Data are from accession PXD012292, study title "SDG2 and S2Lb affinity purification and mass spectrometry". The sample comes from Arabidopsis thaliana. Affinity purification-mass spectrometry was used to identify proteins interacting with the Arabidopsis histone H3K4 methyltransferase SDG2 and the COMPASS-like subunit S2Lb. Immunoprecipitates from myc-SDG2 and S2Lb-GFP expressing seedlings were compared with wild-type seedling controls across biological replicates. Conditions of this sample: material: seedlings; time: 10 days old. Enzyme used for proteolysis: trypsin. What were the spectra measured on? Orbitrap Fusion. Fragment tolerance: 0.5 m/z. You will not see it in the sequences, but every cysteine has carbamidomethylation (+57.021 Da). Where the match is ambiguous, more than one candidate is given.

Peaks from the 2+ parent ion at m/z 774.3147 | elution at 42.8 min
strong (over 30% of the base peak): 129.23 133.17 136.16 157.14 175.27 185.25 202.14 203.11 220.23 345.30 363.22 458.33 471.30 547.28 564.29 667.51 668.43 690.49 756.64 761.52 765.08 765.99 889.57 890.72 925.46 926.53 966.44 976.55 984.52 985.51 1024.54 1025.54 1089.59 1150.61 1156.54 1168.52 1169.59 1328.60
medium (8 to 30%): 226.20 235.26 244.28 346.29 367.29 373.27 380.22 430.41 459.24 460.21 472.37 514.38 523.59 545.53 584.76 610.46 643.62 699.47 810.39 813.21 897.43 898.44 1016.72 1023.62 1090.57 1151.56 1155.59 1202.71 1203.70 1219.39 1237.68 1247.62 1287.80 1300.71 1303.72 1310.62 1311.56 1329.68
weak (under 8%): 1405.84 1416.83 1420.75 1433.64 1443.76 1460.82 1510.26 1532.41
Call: FWHPVDDSPSCNS, probability 99%
Formula: C67H90N18O23S | Calculated monoisotopic mass: 1546.6147 Da | Intensity explained: 26% | Bond coverage: 6 of 12 | Measured neutral mass: 1546.615 Da | Order not fixed by the main ion series: F1-H3, P4-V5, P9-S10, N12-S13
Fragment annotation:
984.52: b8
471.30: b3
564.29: y5
985.51: b8 iso1
966.44: b8-H2O
1168.52: b10
1150.61: b10-H2O
220.23: y2
1328.60: b11
667.51: b5
1169.59: b10 iso1
472.37: b3 iso1
380.22: y3
897.43: b7
1151.56: b10-H2O iso1
1329.68: b11 iso1
1310.62: b11-H2O